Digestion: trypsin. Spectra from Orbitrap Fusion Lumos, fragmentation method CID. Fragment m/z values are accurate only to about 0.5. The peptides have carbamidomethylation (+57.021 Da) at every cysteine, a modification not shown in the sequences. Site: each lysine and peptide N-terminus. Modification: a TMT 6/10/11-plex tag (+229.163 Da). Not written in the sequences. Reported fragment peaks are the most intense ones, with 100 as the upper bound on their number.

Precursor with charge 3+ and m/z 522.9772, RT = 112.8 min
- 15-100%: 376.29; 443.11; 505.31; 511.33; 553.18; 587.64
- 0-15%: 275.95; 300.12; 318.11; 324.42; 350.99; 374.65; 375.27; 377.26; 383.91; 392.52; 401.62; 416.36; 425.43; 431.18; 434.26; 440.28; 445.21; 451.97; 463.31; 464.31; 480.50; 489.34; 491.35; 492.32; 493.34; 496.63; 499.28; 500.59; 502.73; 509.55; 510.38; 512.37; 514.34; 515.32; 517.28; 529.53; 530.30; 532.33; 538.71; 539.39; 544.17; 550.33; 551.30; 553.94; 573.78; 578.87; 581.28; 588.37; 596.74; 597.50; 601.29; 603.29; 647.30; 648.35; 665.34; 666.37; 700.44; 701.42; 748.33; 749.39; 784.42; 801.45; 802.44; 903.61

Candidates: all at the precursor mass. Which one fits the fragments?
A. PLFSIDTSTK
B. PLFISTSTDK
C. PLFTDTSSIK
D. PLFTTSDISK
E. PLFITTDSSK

Selected: E, PLFITTDSSK. Matched b and y ions by option: 4 for A, 6 for B, 4 for C, 4 for D and 11 for E.

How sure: 99%
Peak annotations:
376.29,y1+
377.26,y1+ M+1
383.91,y5++
401.62,b5++
434.26,y6++
451.97,b6++
463.31,y2+
464.31,y2+ M+1
500.59,b7-H2O++
517.28,p-H2O+++
532.33,y3-H2O+
550.33,y3+
551.30,y3+ M+1
553.18,b8++
596.74,b9++
665.34,y4+
666.37,y4+ M+1
700.44,b4+
801.45,b5+